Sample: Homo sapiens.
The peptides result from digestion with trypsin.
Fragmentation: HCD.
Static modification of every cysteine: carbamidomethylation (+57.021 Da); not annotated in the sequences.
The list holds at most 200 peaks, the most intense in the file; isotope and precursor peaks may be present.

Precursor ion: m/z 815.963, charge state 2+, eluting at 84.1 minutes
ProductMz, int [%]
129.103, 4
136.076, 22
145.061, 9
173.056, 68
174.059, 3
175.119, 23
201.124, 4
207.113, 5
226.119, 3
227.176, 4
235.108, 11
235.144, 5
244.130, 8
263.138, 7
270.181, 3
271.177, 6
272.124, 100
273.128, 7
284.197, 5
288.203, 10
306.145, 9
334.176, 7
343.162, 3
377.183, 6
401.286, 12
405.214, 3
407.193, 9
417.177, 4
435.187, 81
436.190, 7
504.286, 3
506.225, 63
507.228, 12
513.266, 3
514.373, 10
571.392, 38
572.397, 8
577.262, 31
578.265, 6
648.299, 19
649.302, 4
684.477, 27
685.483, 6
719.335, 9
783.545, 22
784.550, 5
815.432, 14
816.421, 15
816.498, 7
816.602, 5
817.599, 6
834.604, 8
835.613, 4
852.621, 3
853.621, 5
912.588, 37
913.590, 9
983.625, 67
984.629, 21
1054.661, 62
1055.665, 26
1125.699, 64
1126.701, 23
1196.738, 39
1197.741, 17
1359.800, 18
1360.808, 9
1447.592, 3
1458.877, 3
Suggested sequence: [Carbamyl]-EVYAAAAEVLGLILR (confidence 99%)
Chemical formula: C74H123N19O22 | Calculated mass: 1629.9090 Da | Share of listed intensity explained: 93% | From protein: DNA-dependent protein kinase catalytic subunit (PRKDC, P78527) | Taxon: Homo sapiens | Measured neutral mass: 1629.911 Da | Order taken from the database: none
Peak labels:
136.076 immonium Y
145.061 a1
173.056 b1
174.059 b1 13C
175.119 y1
207.113 int YA-CO
227.176 int LI
235.108 int YA
235.144 int VY-CO
244.130 a2
263.138 int VY
270.181 int VLG
271.177 y2-NH3
272.124 b2
273.128 b2 13C
284.197 int LGL
288.203 y2
306.145 int YAA
334.176 int VYA
343.162 int AAAE
377.183 int YAAA
401.286 y3
405.214 int VYAA
407.193 a3
417.177 b3-H2O
435.187 b3
436.190 b3 13C
506.225 b4
507.228 b4 13C
514.373 y4
571.392 y5
572.397 y5 13C
577.262 b5
578.265 b5 13C
648.299 b6
649.302 b6 13C
684.477 y6
685.483 y6 13C
719.335 b7
783.545 y7
784.550 y7 13C
912.588 y8
913.590 y8 13C
983.625 y9
984.629 y9 13C
1054.661 y10
1055.665 y10 13C
1125.699 y11
1126.701 y11 13C
1196.738 y12
1197.741 y12 13C
1359.800 y13
1360.808 y13 13C
1458.877 y14